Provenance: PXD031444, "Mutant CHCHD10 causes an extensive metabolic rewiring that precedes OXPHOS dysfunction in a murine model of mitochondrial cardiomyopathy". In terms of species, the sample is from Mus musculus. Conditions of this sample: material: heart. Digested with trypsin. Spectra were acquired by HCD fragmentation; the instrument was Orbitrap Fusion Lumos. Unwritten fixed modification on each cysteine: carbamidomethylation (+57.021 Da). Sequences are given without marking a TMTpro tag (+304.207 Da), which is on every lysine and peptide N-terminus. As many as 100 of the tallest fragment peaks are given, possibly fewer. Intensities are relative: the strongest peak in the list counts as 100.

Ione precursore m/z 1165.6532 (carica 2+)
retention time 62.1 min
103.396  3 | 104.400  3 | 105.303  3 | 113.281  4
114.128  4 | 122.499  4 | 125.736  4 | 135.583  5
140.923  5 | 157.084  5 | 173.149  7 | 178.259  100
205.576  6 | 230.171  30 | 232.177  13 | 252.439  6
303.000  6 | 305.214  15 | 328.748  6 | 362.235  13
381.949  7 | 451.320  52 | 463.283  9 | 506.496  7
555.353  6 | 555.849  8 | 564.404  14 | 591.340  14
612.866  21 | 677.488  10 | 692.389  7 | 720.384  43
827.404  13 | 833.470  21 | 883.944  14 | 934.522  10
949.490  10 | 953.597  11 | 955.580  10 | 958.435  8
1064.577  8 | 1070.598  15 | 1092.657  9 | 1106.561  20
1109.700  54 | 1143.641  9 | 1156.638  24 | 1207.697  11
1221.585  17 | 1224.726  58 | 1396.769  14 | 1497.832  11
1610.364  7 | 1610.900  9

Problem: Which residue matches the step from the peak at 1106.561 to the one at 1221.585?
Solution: Spacing 115.024 -> aspartate (D), residue mass 115.027.

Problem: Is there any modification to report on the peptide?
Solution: Modifications to report: none.

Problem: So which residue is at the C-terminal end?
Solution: That is lysine (K).

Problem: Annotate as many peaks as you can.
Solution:
  451.320 y1 +K
  564.404 y2 +I
  677.488 y3 +L
  953.597 y5 +FE
  1109.700 y6 +R
  1224.726 y7 +D
  612.866 y7^2
  1396.769 y9 +GD
  1497.832 y10 +T
  1610.900 y11 +I
  362.235 b1 +G
  463.283 b2 +T
  591.340 b3 +Q
  720.384 b4 +E
  833.470 b5 +I
  934.522 b6 +T
  1106.561 b8 +GD
  1221.585 b9 +D
  827.404 b12^2 +RFE
  883.944 b13^2 +L
  1207.697 y7-NH3
  692.389 a4
  1156.638 prec-H2O^2
  305.214 tag ion

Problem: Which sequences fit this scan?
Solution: GTQEITGDDRFELIK (confident)

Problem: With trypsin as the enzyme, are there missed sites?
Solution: Yes; the enzyme missed 1, after R10.

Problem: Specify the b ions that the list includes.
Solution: b1, b2, b3, b4, b5, b6, b8, b9, b12 and b13.